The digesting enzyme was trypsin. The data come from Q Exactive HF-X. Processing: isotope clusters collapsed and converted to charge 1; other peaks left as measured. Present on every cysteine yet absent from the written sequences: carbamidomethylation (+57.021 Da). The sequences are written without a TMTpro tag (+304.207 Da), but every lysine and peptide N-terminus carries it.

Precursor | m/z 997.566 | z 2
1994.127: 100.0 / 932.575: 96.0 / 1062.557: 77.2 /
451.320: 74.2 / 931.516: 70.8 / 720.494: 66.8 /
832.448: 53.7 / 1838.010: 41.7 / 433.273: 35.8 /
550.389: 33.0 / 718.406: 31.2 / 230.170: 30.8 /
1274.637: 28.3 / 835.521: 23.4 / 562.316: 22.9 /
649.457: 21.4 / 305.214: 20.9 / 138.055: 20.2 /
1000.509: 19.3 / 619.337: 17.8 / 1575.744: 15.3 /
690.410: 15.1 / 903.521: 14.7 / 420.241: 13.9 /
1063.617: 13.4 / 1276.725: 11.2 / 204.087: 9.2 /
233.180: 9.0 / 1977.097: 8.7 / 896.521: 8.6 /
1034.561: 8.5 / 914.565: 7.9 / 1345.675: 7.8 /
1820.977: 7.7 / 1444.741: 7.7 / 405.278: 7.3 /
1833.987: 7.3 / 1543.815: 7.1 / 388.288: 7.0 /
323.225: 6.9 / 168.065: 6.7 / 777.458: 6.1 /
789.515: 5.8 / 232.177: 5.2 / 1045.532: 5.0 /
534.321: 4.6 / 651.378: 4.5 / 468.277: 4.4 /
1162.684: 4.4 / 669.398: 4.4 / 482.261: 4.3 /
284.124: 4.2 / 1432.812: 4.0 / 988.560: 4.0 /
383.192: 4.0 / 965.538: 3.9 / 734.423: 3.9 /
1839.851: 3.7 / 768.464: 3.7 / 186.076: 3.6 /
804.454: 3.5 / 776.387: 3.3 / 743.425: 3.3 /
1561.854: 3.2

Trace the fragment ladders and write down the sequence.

Precursor neutral mass is 1993.117 Da (m/z 997.566, charge state 2+).

From a start of water plus a proton (19.018), the y ions read from the C-terminal end:
y1 451.320: +432.302 = K(+304.21)
y2 550.389: +99.069 = V
y3 649.457: +99.068 = V
y4 720.494: +71.037 = A
y5 835.521: +115.027 = tentatively D
y6 932.575: +97.054 = P
y7 1063.617: +131.042 = M
y8 1162.684: +99.067 = V
y9 1276.725: +114.041 = N
y ion 1432.812: +156.087 = possibly R, or G + V
y ion 1561.854: +129.042 = E
MH+ exceeds the last y ion by 432.27, corresponding to Q with the terminal +304.21

b series, read from the N-terminus, starting from a proton (1.007):
b1 433.273: +432.266 = Q with the terminal +304.21
b2 562.316: +129.043 = E
b3 619.337: +57.021 = G
b4 718.406: +99.069 = V
b5 832.448: +114.042 = N
b6 931.516: +99.068 = V
b7 1062.557: +131.041 = M
b9 1274.637: +212.080 = possibly D + P
b10 1345.675: +71.038 = A
b11 1444.741: +99.066 = V
b12 1543.815: +99.074 = V
The last b ion falls 432.30 short of MH+ minus water, which corresponds to K(+304.21)

These steps get as far as QEGVNVMP[115.027 Da]AVVK, leaving the gaps open.

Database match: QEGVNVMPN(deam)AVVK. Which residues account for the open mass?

- N(deam): calculated 115.027, observed 115.027
The peptide's calculated mass is 1993.116 Da.

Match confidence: very strong
Ion assignments: 284.12 (internal-PN(deam)A), 305.21 (intact tag), 383.19 (internal-PN(deam)AV), 405.28 (a1), 433.27 (b1), 451.32 (y1), 482.26 (internal-PN(deam)AVV), 534.32 (a2), 550.39 (y2), 562.32 (b2), 619.34 (b3), 649.46 (y3), 690.41 (a4), 718.41 (b4), 720.49 (y4), 804.45 (a5), 832.45 (b5), 835.52 (y5), 903.52 (a6), 931.52 (b6), 932.58 (y6), 988.56 (precursor-H2O++), 1034.56 (a7), 1045.53 (b7-NH3), 1062.56 (b7), 1063.62 (y7), 1162.68 (y8), 1274.64 (b9), 1276.73 (y9), 1345.68 (b10), 1432.81 (y11), 1444.74 (b11), 1543.82 (b12), 1561.85 (y12), 1994.13 (precursor)